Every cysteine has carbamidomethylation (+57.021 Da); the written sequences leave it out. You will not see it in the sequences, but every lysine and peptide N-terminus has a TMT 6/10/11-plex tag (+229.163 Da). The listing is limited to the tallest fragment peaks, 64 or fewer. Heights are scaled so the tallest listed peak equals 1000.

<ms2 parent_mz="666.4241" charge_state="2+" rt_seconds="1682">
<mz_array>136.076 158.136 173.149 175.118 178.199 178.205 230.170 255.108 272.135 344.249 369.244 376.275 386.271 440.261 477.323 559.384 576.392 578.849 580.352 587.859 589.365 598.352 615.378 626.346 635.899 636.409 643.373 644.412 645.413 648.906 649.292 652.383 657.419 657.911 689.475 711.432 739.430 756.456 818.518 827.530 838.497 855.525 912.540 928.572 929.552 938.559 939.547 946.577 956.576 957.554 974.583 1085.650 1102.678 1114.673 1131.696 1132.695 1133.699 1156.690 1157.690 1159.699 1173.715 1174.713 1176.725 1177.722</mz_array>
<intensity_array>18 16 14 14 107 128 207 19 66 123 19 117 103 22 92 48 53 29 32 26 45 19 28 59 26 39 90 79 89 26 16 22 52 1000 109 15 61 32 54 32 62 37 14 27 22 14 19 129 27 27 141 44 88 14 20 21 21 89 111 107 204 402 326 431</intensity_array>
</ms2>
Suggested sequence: RQELVTK
Confidence: almost certain
Elemental formula: C53[13C]8H108N14[15N]2O16
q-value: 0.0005
Taxon: Mus musculus
Explained peaks: {"376.28": "y1 +K", "477.32": "y2 +T", "576.39": "y3 +V", "689.48": "y4 +L", "818.52": "y5 +E", "946.58": "y6 +Q", "386.27": "b1 +R", "643.37": "b3 +QE", "756.46": "b4 +L", "855.53": "b5 +V", "956.58": "b6 +T", "928.57": "y6-H2O", "929.55": "y6-NH3", "626.35": "b3-NH3", "739.43": "b4-NH3", "838.50": "b5-NH3", "938.56": "b6-H2O", "939.55": "b6-NH3", "615.38": "a3", "827.53": "a5", "657.42": "prec-H2O++", "657.91": "prec-NH3++", "230.17": "whole tag"}

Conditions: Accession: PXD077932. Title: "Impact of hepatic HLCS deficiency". Organism of origin: Mus musculus. Sample details: run type: fraction series; material: liver; genotype: Hlcs floxed; time: 24 h fasted; tmt mix: eGFP-injected control and iCre-injected Hlcs liver knockout; fraction: 3. Cleaved with trypsin. Measured on Orbitrap Fusion Lumos (HCD).